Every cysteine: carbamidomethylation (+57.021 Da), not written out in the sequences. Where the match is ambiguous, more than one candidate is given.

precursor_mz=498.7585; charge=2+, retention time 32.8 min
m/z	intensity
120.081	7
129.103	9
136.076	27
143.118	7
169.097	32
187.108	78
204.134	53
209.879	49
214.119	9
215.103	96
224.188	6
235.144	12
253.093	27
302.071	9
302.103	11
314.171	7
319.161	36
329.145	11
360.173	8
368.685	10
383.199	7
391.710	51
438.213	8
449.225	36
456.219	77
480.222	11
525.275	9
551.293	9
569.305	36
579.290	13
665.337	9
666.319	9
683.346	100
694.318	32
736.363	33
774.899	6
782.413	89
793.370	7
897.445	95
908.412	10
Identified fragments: 683.346 y6, 215.103 b2, 897.445 y8, 782.413 y7, 187.108 a2, 456.219 y4, 204.134 y2, 391.710 y7²⁺, 569.305 y5, 319.161 y3, 449.225 y8²⁺, 253.093 int. HD, 329.145 int. DVN, 480.222 int. NLHD, 214.119 int. VN, 665.337 y6-H2O, 129.103 y1-H2O, 551.293 y5-H2O, 666.319 y6-NH3, 438.213 y4-H2O, 314.171 b3, 383.199 y7-NH3²⁺
Best hit: VDVNLHDGK
Confidence: secure
Mods: none | Theoretical neutral mass: 995.5036 Da | Precursor error: -1.2 ppm | Explained intensity: 75% | Bonds covered: 7 of 8 | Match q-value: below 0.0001 | Protein's organism: Liquorilactobacillus hordei

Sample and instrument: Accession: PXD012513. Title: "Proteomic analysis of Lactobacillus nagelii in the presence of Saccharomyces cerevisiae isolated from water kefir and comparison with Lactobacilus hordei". The sample: organism: Liquorilactobacillus hordei; strain: TMW 1.1822; material: whole culture cells; treatment: none (single culture); time: 10 hour; medium: water kefir medium. The protease used was trypsin. The instrument was Q Exactive HF, and the fragmentation method was HCD.